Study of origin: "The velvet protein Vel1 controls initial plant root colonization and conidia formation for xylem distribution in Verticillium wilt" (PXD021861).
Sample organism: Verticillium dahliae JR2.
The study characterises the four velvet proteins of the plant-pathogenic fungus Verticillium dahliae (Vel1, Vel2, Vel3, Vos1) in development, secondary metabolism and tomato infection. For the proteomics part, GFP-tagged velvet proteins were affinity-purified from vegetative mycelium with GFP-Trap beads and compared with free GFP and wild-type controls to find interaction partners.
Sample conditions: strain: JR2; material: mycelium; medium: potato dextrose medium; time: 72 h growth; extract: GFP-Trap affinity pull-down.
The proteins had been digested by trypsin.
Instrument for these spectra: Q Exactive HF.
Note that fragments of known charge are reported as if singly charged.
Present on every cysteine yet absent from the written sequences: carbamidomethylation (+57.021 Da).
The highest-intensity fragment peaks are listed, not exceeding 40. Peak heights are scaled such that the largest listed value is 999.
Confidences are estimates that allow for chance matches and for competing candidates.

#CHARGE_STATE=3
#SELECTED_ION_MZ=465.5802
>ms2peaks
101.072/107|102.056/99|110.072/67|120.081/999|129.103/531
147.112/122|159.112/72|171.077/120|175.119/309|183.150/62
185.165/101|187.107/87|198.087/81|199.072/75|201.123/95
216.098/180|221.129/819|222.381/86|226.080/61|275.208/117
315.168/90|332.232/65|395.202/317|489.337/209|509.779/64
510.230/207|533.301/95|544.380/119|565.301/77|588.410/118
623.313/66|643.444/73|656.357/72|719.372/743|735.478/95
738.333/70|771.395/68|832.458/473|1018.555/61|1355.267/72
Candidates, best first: {"TFQSVIGEETKR": "90%"}
Mods: none; Precursor mass error: -1.0 ppm; From protein: Tryptophan synthase (BJF96_g1272, A0A2J8E7Z8); Location: 514-525; Organism: Verticillium dahliae; Precursor neutral mass: 1393.719 Da; Stretches of unproven order: T1-Q3, S4-V5, G7-E8, E9-K11
Matched peaks: {"immonium Q": 101.072, "immonium E": 102.056, "immonium F": 120.081, "internal SV-CO": 159.112, "y(1)": 175.119, "internal SV": 187.107, "internal QS-H2O": 198.087, "internal QS": 216.098, "a(2)": 221.129, "internal QSV": 315.168, "y(9)^2+": 509.779, "y(4)": 533.301, "y(10)-NH3^2+": 565.301, "y(6)": 719.372, "y(7)": 832.458, "y(9)": 1018.555}